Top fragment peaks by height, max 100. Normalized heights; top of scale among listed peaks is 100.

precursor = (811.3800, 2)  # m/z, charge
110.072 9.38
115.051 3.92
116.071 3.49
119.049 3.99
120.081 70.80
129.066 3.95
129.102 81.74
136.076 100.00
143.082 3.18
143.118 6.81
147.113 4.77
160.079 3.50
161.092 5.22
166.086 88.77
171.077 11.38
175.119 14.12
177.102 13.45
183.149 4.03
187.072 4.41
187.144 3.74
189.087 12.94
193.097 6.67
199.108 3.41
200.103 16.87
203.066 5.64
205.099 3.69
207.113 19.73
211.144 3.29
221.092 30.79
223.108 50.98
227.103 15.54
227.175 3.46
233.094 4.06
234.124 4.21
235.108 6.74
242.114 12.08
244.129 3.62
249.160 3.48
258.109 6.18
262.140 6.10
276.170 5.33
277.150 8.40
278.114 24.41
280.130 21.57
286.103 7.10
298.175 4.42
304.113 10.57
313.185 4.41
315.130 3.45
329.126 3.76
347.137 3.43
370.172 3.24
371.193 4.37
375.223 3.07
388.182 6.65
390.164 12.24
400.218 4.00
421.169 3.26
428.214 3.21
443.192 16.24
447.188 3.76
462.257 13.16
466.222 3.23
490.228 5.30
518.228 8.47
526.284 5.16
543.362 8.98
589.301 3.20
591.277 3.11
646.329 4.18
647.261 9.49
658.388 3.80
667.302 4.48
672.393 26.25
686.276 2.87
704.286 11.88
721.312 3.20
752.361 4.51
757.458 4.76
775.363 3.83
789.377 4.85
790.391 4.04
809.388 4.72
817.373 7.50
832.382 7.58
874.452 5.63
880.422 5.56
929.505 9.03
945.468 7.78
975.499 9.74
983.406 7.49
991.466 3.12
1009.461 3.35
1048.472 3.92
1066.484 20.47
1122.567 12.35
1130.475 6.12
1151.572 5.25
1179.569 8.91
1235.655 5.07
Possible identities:
1) SFKPEYGAEGIYGGF (near certain)
Precursor mass error: -0.4 ppm; Explained intensity: 46%; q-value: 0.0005; Observed mass: 1620.745 Da; Order taken from the database: S1-F2, K3-E5
What each peak is: {"120.08": "immonium F", "136.08": "immonium Y", "166.09": "y1", "205.10": "y2-18", "207.11": "a2", "223.11": "y2", "235.11": "b2", "258.11": "int(GAE)", "278.11": "int(YGG)", "280.13": "y3", "315.13": "int(GAEG)", "371.19": "int(AEGI)", "390.16": "int(PEY)", "421.17": "int(EYGA)", "443.19": "y4", "447.19": "int(PEYG)", "518.23": "int(PEYGA)", "589.30": "b5", "752.36": "b6", "809.39": "b7", "880.42": "b8", "1009.46": "b9", "1048.47": "b10-18", "1066.48": "b10", "1151.57": "a11", "1179.57": "b11"}

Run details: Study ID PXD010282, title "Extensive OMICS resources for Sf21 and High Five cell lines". The study's record names Spodoptera frugiperda and Trichoplusia ni. Sample conditions: strain: Sf21; material: cells; extract: tryptic peptides, high pH reversed-phase prefractionated; method: MaxQuant Andromeda peak list, HCD FTMS. Enzymatic digestion was performed using trypsin. Fragment m/z values are singly charged equivalents where a charge could be assigned, and as recorded otherwise.